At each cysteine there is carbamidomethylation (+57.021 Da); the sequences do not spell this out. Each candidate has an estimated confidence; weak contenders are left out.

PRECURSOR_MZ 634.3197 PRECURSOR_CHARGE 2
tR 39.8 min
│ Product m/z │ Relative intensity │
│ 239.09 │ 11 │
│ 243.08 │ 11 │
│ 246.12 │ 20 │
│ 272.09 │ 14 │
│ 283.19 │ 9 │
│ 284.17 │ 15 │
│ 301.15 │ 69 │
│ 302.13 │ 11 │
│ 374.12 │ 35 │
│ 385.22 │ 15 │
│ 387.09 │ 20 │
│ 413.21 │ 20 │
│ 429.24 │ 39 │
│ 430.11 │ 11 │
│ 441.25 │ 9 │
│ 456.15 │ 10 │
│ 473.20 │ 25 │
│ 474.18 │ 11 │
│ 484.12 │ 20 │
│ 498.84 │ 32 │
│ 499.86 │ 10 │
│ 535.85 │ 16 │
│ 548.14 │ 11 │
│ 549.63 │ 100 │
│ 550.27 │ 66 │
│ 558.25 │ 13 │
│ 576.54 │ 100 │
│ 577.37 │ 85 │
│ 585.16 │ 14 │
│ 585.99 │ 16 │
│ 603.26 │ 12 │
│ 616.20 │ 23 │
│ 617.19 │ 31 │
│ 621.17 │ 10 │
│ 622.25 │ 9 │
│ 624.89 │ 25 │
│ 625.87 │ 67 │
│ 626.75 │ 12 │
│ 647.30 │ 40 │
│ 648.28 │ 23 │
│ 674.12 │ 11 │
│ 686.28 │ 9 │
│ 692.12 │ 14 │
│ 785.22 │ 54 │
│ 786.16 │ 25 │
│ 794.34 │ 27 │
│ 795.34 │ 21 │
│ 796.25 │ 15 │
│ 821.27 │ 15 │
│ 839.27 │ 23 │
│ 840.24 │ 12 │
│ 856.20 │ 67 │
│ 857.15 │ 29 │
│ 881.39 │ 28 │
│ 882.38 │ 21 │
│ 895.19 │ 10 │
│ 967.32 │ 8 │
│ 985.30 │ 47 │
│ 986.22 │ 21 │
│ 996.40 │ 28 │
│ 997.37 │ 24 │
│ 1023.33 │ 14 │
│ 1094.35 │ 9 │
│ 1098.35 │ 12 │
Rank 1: DGVDSFAFKPGK (confidence 99%)
Elemental formula: C58H86N14O18
Theoretical neutral mass: 1266.6245 Da
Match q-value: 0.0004
Neutral mass: 1266.625 Da
Residues whose order the peaks leave open: D1-V3, P10-K12
Interpreted peaks:
b3+ 272.09
y3-H2O+ 283.19
y3+ 301.15
b4+ 387.09
y4+ 429.24
y4+ iso1 430.11
y8++ 441.25
b5-H2O+ 456.15
y9++ 498.84
y5-H2O+ 558.25
b6-H2O+ 603.26
b6+ 621.17
y6+ 647.30
b7-H2O+ 674.12
b7+ 692.12
y7+ 794.34
b8-H2O+ 821.27
b8+ 839.27
b8+ iso1 840.24
y8+ 881.39
b9+ 967.32
y9+ 996.40

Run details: Digestion: trypsin. These are CID spectra. Fragments were measured at unit resolution, so match them within 0.5 m/z.